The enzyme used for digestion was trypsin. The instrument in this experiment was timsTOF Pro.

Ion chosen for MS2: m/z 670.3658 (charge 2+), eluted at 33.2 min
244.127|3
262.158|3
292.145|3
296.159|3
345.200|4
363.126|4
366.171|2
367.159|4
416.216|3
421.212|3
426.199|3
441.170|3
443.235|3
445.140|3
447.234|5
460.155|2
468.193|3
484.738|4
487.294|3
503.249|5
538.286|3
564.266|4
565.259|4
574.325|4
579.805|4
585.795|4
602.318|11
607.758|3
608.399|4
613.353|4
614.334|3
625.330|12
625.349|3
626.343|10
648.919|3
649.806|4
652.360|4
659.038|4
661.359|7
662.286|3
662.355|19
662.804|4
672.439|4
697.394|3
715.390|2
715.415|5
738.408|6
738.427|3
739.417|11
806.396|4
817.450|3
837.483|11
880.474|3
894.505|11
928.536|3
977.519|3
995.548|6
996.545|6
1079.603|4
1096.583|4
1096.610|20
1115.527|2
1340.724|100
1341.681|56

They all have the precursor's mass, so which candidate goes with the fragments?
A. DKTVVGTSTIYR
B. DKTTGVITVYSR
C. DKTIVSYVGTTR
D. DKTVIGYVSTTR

The answer is B. Tally of matched b and y ions: 3 for A, 10 for B, 3 for C and 3 for D.

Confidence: 0.99
Matched peaks: 625.330 (y5), 738.408 (y6), 837.483 (y7), 894.505 (y8), 995.548 (y9), 1096.610 (y10), 244.127 (b2), 503.249 (b5), 602.318 (b6), 715.390 (b7), 697.394 (b7-H2O), 661.359 (p-H2O++), 996.545 (y9 M+1)